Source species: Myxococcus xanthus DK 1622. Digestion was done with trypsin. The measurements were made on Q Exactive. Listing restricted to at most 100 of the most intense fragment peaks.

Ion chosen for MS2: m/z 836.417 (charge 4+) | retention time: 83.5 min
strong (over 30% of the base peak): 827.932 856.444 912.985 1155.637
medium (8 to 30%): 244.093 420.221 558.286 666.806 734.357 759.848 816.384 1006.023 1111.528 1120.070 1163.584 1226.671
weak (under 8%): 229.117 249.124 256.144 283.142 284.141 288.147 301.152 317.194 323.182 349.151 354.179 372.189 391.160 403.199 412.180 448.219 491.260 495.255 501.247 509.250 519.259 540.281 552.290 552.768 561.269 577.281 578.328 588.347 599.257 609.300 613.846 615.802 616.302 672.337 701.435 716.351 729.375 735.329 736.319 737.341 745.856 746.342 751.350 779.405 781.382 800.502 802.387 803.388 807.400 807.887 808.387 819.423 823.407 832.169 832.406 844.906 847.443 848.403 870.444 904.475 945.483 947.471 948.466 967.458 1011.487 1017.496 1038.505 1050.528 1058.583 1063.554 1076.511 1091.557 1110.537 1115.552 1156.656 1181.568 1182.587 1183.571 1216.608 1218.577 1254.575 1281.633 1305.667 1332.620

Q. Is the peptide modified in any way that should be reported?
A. No, none.

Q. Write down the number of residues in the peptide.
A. It has 31 residues.

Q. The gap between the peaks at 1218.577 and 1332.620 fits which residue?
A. The separation is 114.043, consistent with asparagine (N) at residue mass 114.043.

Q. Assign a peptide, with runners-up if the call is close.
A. GHKPQGEPWSGGNWLGPTLLDGVRPEMEAAR (99%)

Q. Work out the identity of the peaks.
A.
| m/z | ion |
|---|---|
| 856.444 | y16++ |
| 912.985 | y17++ |
| 827.932 | y15++ |
| 558.286 | y10++ |
| 759.848 | b14++ |
| 734.357 | b7 |
| 816.384 | b15++ |
| 1120.070 | y21++ |
| 1006.023 | y18++ |
| 1163.584 | y22++ |
| 666.806 | b13++ |
| 323.182 | b3 |
| 412.180 | int(PQGE) |
| 672.337 | y12++ |
| 284.141 | int(PW) |
| 577.281 | y5 |
| 1091.557 | y20++ |
| 317.194 | y3 |
| 844.906 | b16++ |
| 1332.620 | b13 |
| 779.405 | y14++ |
| 1183.571 | b23-H2O++ |
| 256.144 | int(PW-CO) |
| 808.387 | b15-NH3++ 13C |
| 1017.496 | b9 |
| 552.290 | y15+++ |
| 1115.552 | y10 |
| 870.444 | y24+++ |
| 552.768 | b10++ |
| 807.887 | b15-NH3++ |
| 847.443 | b24+++ |
| 819.423 | y15-NH3++ |
| 283.142 | int(PQG) |
| 807.400 | b15-H2O++ |
| 1218.577 | b12 |
| 509.250 | b9++ |
| 832.169 | parent-NH3++++ |
| 229.117 | int(LD) |
| 615.802 | y11++ |
| 599.257 | int(PWSGGN) |
| 716.351 | b7-H2O |
| 904.475 | y17-NH3++ |